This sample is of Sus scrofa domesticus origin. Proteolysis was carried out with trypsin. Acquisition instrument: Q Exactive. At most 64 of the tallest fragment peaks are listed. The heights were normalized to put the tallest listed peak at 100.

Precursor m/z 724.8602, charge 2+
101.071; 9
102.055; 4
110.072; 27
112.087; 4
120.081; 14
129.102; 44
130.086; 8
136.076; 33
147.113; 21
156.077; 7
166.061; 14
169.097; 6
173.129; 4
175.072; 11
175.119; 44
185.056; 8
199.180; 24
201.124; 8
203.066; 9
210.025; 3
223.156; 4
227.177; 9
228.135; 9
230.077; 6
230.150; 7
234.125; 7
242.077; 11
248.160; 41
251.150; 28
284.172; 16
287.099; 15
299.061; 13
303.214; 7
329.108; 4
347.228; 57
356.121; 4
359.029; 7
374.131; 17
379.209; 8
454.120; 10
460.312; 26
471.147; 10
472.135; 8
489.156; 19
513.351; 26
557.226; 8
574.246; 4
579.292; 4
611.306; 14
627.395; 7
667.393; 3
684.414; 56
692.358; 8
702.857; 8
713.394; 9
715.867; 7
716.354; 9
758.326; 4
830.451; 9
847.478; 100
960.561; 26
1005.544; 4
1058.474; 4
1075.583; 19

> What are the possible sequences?
#1 DSGNDIYGNPIKR	firm, 99%

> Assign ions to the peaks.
{"imm. R-NH3": 112.087, "imm. Y": 136.076, "a2": 175.072, "y1": 175.119, "b2-H2O": 185.056, "b2": 203.066, "int ND": 230.077, "b3-H2O": 242.077, "int GND": 287.099, "y2": 303.214, "b4-H2O": 356.121, "b4": 374.131, "b5-H2O": 471.147, "b5-NH3": 472.135, "b5": 489.156, "y4": 513.351, "y5": 627.395, "y6-NH3": 667.393, "y6": 684.414, "y7-NH3": 830.451, "y7": 847.478, "y8": 960.561, "y9": 1075.583}

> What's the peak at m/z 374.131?
The ion at m/z 374.131 is b4, corresponding to the first 4 residues (DSGN), charge 1+.